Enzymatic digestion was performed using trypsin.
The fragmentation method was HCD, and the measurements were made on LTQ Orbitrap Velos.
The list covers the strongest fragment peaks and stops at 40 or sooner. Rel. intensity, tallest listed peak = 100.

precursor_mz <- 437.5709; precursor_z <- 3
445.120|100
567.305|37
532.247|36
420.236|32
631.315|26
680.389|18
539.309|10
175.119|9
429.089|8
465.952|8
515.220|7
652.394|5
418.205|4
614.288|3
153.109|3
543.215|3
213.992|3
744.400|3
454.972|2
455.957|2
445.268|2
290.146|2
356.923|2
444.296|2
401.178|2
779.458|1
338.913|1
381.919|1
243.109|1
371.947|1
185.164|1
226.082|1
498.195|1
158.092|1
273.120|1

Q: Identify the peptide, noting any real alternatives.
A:
  (itraq8)-DFLVNQDR (99%)

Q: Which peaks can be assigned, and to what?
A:
ion	m/z
y1-NH3	158.09
y1	175.12
internal-NQ	243.11
y2-NH3	273.12
y2	290.15
y3-NH3	401.18
y3	418.21
b1	420.24
y4-NH3	515.22
y4	532.25
a2	539.31
b2	567.31
y5-NH3	614.29
y5	631.32
a3	652.39
b3	680.39
y6	744.40
b4	779.46

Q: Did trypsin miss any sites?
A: None.